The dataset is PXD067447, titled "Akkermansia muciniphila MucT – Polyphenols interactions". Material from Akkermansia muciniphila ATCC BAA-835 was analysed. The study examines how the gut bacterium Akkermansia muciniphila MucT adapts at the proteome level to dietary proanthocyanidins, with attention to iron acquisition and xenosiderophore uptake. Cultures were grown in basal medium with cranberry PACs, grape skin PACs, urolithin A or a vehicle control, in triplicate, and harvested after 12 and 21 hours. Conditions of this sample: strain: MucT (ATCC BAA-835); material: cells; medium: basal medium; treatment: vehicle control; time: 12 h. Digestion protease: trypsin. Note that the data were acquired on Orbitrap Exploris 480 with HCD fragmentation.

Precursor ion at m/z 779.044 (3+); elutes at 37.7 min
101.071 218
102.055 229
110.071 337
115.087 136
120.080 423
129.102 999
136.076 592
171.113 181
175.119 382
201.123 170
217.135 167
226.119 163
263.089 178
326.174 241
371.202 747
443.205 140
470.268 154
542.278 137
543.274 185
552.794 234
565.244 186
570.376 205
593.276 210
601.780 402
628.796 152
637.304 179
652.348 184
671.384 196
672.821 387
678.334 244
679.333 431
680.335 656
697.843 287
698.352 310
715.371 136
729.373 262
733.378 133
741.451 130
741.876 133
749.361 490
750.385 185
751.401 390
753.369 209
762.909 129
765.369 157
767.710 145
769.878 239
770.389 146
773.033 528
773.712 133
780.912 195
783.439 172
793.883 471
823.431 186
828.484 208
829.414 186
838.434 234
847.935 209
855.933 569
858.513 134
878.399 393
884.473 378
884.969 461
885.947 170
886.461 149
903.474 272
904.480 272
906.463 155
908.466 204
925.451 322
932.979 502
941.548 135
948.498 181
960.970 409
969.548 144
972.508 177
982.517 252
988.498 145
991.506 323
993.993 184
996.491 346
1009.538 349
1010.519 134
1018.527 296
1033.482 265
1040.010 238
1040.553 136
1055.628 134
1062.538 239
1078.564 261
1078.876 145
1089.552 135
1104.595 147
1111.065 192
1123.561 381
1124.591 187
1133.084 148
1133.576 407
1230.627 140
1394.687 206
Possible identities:
- LRAERDSAACEAALEALSECAR, near certain
Calculated monoisotopic mass: 2334.1056 Da | Share of listed intensity explained: 28% | Cleavages seen: 12 of 21 | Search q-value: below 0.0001 | Species: Akkermansia muciniphila | Residues whose order the peaks leave open: L1-R2, A3-E4, R5-D6, S7-E11, S18-E19, C20-A21
Explained peaks: 371.20 [b6^2]; 773.03 [p-H2O^3]; 749.36 [y7]; 793.88 [b15^2]; 1133.58 [y11]; 601.78 [b11^2]; 878.40 [y8]; 672.82 [b13^2]; 175.12 [y1]; 991.51 [y9]; 1033.48 [y20^2]; 729.37 [b14^2]; 678.33 [y6]; 1062.54 [y10]; 102.06 [imm E]; 593.28 [b11-NH3^2]; 565.24 [y5]; 829.41 [b16^2]; 993.99 [b19^2]; 637.30 [b12^2]; 885.95 [b17^2]; 470.27 [b4]; 628.80 [b12-NH3^2]